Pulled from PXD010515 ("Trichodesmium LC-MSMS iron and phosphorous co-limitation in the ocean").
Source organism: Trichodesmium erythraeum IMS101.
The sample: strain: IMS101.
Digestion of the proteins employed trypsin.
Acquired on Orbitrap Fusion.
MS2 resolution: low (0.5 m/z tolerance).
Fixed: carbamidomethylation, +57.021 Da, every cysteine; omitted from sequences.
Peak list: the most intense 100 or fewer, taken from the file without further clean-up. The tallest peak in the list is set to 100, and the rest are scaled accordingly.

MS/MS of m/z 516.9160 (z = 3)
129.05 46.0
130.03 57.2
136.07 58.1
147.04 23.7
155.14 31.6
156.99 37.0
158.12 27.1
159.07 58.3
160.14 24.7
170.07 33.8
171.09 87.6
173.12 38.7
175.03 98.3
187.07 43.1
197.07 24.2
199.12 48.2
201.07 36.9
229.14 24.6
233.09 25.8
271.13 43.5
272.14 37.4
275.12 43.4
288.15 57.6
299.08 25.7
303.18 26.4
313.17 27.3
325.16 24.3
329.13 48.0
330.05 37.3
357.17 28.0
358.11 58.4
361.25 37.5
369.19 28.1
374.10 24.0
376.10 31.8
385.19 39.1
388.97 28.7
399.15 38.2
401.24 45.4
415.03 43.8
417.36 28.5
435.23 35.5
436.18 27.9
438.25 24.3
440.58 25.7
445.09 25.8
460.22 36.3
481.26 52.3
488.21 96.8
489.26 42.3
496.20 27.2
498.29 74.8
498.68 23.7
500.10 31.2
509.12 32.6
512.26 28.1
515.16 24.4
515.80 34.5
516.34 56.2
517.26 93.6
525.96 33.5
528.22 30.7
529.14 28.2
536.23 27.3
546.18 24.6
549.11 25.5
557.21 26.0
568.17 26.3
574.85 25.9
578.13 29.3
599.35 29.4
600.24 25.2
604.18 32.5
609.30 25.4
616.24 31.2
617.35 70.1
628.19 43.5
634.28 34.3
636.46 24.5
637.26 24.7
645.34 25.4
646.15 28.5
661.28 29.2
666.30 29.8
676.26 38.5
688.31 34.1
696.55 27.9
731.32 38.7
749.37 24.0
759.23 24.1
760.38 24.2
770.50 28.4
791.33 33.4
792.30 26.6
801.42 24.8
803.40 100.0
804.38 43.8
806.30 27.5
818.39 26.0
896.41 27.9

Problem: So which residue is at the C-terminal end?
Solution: Residue: arginine (R).

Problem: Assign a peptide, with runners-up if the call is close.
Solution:
1. AGECNLTDAESLLR	0.99

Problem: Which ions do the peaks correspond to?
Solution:
- y1, 175.03
- y2, 288.15
- y3, 401.24
- y4, 488.21
- y5, 617.35
- y6, 688.31
- y7, 803.40
- y9++, 509.12
- b2, 129.05
- b7++, 374.10
- b11++, 574.85
- y5-H2O, 599.35
- y4 isotope, 489.26
- y7 isotope, 804.38